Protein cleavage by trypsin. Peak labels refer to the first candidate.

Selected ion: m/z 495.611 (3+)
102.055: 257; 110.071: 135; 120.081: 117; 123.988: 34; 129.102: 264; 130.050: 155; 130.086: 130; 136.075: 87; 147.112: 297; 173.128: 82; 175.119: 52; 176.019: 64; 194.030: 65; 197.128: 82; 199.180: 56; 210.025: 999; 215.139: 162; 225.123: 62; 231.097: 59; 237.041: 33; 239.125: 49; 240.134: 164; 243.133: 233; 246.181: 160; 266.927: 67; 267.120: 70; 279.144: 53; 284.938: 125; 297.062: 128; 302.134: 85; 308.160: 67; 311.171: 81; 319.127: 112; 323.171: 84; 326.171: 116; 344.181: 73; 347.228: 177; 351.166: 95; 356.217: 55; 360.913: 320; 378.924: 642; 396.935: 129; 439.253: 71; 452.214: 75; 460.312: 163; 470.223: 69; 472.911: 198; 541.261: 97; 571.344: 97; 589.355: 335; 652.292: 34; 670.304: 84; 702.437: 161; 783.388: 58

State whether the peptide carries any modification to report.
Yes. The peptide carries the following: cyclisation to pyroglutamate on the N-terminus.

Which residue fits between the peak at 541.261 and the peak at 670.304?
The peaks are 129.043 apart, matching glutamate (E) with residue mass 129.043.

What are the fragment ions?
  102.055 imm(E)
  129.102 y1-H2O
  130.086 y1-NH3
  147.112 y1
  240.134 b2
  246.181 y2
  302.134 TEA internal
  323.171 b3-H2O
  326.171 ELT-H2O internal
  344.181 ELT internal
  347.228 y3
  356.217 ELL internal
  452.214 b4-H2O
  460.312 y4
  470.223 b4
  541.261 b5
  571.344 y5-H2O
  589.355 y5
  652.292 b6-H2O
  670.304 b6
  702.437 y6
  783.388 b7

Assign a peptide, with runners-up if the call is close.
1) [-17.0265]-QKTEAELLELTVK: 0.99

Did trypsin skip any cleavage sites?
The count is 1, after K2.

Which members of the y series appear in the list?
y1, y2, y3, y4, y5 and y6.